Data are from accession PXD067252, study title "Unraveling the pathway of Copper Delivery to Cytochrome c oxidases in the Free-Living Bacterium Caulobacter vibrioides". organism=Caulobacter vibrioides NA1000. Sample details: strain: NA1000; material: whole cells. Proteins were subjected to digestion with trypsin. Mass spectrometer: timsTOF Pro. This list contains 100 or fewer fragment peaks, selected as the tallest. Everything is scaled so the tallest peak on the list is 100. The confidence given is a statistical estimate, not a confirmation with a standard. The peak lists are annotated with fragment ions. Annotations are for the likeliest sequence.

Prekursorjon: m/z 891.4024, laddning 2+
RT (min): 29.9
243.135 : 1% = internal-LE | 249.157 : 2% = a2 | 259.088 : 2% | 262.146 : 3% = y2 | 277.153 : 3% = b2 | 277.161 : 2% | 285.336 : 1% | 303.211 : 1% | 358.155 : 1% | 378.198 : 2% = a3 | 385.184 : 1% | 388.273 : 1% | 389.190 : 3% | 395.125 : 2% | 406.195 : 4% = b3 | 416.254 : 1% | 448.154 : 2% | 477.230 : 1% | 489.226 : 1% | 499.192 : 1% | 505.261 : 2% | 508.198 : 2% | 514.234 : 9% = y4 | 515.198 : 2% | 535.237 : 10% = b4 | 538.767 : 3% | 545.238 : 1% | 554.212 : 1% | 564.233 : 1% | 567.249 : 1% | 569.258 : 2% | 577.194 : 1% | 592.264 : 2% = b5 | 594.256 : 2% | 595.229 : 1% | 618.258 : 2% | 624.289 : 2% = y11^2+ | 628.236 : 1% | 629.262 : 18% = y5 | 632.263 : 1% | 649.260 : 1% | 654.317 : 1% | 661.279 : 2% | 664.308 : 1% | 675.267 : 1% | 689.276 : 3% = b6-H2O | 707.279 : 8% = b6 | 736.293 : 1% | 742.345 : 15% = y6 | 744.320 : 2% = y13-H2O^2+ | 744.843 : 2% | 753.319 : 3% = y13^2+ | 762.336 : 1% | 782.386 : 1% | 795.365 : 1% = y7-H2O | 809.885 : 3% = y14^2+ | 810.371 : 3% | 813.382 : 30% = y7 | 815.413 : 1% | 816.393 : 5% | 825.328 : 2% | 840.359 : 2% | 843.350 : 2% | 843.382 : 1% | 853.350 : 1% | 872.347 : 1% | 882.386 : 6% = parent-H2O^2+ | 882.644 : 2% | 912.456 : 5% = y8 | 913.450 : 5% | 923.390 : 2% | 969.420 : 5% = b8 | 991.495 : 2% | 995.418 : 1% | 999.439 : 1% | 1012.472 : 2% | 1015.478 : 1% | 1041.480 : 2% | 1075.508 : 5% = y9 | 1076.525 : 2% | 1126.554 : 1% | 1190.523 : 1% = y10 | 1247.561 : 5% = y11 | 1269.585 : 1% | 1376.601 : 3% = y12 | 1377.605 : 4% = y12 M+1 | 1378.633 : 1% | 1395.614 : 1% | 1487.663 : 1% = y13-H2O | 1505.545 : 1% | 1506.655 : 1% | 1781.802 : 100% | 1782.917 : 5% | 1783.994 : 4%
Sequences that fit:
1. YLEEGDYVALDHDSR [0.99]
Formula: C77H112N20O29 | Monoisotopic mass: 1780.7904 Da | Precursor mass error: -0.1 ppm | Backbone bonds with an ion: 12 of 14 | Source protein: Glutamine--fructose-6-phosphate aminotransferase [isomerizing] (glmS, Q9ABV2) | Organism: Caulobacter vibrioides | Precursor neutral mass: 1780.790 Da